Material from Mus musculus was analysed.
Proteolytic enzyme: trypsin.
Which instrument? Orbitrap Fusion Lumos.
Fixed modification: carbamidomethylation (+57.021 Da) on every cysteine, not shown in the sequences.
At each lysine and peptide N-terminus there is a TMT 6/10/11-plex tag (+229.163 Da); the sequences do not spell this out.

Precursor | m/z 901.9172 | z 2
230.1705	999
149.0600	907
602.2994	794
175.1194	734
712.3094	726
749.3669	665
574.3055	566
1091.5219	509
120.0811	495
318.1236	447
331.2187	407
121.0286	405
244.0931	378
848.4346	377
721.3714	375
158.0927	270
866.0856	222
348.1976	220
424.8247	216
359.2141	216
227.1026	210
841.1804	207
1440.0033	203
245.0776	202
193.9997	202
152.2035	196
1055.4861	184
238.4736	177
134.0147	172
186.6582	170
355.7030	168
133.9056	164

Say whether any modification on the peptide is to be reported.
No, there is none to report.

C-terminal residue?
R, arginine.

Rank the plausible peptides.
{"ENEFVQDEFTCR": 0.99}

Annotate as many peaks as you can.
230.17 is cleaved tag; 602.30 is b3; 175.12 is y1; 712.31 is y5; 749.37 is b4; 574.31 is a3; 1091.52 is b7; 120.08 is imm(F); 318.12 is y2-NH3; 331.22 is a1; 244.09 is int NE; 848.43 is b5; 721.37 is a4; 158.09 is y1-NH3; 359.21 is b1; 245.08 is int DE

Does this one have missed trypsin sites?
None.

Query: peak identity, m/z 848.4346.
The m/z 848.4346 peak is b5, meaning the first 5 residues (ENEFV), charge 1+.

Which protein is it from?
Metabotropic glutamate receptor 1 (Grm1, P97772), residues 552 to 563.